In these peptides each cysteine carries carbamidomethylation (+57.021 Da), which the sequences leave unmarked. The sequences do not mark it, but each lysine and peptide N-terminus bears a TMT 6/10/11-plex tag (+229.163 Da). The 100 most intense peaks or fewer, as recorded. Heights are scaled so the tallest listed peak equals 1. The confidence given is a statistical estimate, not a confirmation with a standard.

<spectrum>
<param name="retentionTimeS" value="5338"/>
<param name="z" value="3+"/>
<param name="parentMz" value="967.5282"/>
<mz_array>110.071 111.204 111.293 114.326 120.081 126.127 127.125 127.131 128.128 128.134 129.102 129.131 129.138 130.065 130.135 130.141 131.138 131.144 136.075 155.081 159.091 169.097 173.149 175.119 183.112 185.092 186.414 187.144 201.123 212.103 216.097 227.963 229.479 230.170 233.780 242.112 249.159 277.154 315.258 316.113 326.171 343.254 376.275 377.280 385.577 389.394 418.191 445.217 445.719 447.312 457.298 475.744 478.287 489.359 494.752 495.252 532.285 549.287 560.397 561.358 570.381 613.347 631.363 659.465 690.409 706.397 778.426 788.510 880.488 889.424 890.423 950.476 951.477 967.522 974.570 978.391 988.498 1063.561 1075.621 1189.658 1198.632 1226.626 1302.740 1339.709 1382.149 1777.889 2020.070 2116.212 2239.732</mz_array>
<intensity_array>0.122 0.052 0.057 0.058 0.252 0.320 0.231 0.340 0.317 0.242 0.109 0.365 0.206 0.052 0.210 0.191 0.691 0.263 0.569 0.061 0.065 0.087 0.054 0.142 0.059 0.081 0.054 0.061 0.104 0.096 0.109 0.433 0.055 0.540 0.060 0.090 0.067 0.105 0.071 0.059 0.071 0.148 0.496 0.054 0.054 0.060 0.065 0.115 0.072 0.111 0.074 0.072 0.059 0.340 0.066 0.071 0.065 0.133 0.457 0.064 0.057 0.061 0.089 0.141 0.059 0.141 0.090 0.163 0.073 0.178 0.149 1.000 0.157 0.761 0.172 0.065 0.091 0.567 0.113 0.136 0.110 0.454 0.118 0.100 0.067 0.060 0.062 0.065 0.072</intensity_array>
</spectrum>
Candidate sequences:
- IGSGSFGDIYLGTTINTGEEVAIK - 99%
Calculated mass: 2899.5584 Da
Precursor error: +1.5 ppm
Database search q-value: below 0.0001
Order not shown by the fragments: G2-S5, G7-D8, G12-T14, G18-E19
Annotated peaks:
mz,ion
120.081,F immonium
126.127,reporter
127.125,reporter
127.131,reporter
128.128,reporter
128.134,reporter
129.131,reporter
129.138,reporter
130.135,reporter
130.141,reporter
131.138,reporter
131.144,reporter
136.075,Y immonium
216.097,NT internal
230.170,tag ion
249.159,IY-CO internal
277.154,IY internal
315.258,a1+
316.113,GEE internal
343.254,b1+
376.275,y1+
377.280,y1+ iso1
489.359,y2+
560.397,y3+
613.347,b5-H2O+
631.363,b5+
659.465,y4+
778.426,b6+
788.510,y5+
950.476,b8+
951.477,b8+ iso1
967.522,precursor+++
974.570,y7+
1063.561,b9+
1075.621,y8+
1189.658,y9+
1198.632,y21-H2O++
1226.626,b10+
1302.740,y10+
1339.709,b11+

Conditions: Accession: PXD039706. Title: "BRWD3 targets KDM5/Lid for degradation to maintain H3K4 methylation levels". The sample is from Drosophila melanogaster. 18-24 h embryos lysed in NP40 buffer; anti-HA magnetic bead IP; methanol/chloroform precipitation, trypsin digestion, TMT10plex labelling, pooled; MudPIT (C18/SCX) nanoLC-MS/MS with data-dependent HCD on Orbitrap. The sample: material: embryos; time: 18-24 h after egg laying; extract: anti-HA immunoprecipitation; mixed conditions: BRWD3-HA IP and Oregon-R control IP, 3 replicates each. The protease used was trypsin. The instrument in this experiment was Orbitrap Fusion; ions were fragmented by HCD.